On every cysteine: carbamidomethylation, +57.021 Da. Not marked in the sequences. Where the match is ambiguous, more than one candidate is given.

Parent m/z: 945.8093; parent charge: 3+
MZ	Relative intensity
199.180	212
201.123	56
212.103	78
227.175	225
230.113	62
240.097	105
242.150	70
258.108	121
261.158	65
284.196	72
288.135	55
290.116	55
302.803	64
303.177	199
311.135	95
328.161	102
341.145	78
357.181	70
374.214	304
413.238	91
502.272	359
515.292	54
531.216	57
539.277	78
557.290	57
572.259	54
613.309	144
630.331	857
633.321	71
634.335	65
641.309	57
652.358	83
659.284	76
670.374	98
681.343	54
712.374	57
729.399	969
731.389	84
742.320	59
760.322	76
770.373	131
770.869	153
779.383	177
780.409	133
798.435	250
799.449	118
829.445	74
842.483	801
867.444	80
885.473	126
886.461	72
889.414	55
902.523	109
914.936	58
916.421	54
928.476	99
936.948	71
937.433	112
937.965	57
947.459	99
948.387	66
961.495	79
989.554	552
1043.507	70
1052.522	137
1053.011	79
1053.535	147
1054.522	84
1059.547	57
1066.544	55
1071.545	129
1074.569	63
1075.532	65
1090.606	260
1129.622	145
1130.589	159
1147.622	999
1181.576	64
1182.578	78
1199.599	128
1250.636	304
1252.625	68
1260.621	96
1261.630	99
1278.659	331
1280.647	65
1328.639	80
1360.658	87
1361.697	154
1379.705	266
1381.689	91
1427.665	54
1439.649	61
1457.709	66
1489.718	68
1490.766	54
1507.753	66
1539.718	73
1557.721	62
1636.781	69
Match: LLGEGSLQSWQEQTMGTFLVQQAQR (confident, 99%)
Formula: C123H195N35O40S
Theoretical neutral mass: 2834.4021 Da
Precursor mass error: +1.4 ppm
Matched intensity: 66%
Protein match: Myosin XVB (Myo15b, I7HPW8)
Protein positions: 1522-1546
Neutral mass: 2834.406 Da
Fragment ions: 303.18 y2; 374.21 y3; 502.27 y4; 630.33 y5; 729.40 y6; 842.48 y7; 989.55 y8; 1090.61 y9; 1147.62 y10; 1278.66 y11; 1379.71 y12; 1507.75 y13; 227.18 b2; 284.20 b3; 413.24 b4; 557.29 b6; 670.37 b7; 798.44 b8; 885.47 b9; 1071.55 b10; 1199.60 b11; 1328.64 b12; 613.31 y5-NH3; 712.37 y6-NH3; 1130.59 y10-NH3; 1261.63 y11-NH3; 1361.70 y12-H2O; 539.28 b6-H2O; 652.36 b7-H2O; 1053.54 b10-H2O; 1054.52 b10-NH3; 1182.58 b11-NH3; 199.18 a2; 201.12 SL internal; 212.10 QT-H2O internal; 230.11 QT internal; 240.10 QE-H2O internal; 242.15 LQ internal; 258.11 QE internal; 261.16 FL internal; 290.12 TMG internal; 328.16 QQA internal; 531.22 SWQE internal

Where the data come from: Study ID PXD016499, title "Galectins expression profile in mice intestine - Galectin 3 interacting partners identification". Material from Mus musculus was analysed. The sample: strain: C57BL/6; material: jejunum enterocytes. For digestion, trypsin was used. Fragmented using HCD.